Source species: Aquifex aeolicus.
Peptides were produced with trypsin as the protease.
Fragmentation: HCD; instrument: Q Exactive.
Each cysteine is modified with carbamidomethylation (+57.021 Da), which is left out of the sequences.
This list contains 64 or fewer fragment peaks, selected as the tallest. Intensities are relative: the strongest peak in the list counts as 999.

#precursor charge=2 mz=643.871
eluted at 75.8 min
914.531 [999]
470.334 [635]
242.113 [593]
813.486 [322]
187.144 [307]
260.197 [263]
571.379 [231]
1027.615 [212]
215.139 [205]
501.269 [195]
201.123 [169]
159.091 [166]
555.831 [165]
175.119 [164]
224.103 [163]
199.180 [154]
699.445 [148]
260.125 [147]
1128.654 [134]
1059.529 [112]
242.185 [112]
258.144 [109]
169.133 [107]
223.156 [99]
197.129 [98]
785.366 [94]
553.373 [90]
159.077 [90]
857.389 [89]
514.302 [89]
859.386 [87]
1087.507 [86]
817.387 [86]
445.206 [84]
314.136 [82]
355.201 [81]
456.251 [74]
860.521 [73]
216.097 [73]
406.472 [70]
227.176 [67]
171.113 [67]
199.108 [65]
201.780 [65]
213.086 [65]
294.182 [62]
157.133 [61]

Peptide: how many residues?
It has 12 residues.

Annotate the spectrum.
260.197 y2+ | 470.334 y4+ | 571.379 y5+ | 699.445 y6+ | 813.486 y7+ | 914.531 y8+ | 1027.615 y9+ | 1128.654 y10+ | 159.077 b2+ | 260.125 b3+ | 242.185 y2-H2O+ | 553.373 y5-H2O+ | 555.831 y10-H2O++ | 242.113 b3-H2O+ | 355.201 b4-H2O+ | 456.251 b5-H2O+ | 171.113 TP-CO internal | 187.144 TL-CO internal | 197.129 TL-H2O internal | 199.108 TP internal | 199.180 IL-CO internal | 215.139 TL internal | 216.097 TN internal | 227.176 IL internal | 445.206 TNQT internal

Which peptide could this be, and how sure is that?
#1 GTTLTNQTPILK (99%)

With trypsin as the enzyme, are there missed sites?
Zero.

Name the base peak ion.
The peak at m/z 914.531 is the ion y8+, which here means the last 8 residues (TNQTPILK), charge 1+.

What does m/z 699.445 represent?
The peak at m/z 699.445 is the ion y6+, which here means the last 6 residues (QTPILK), charge 1+.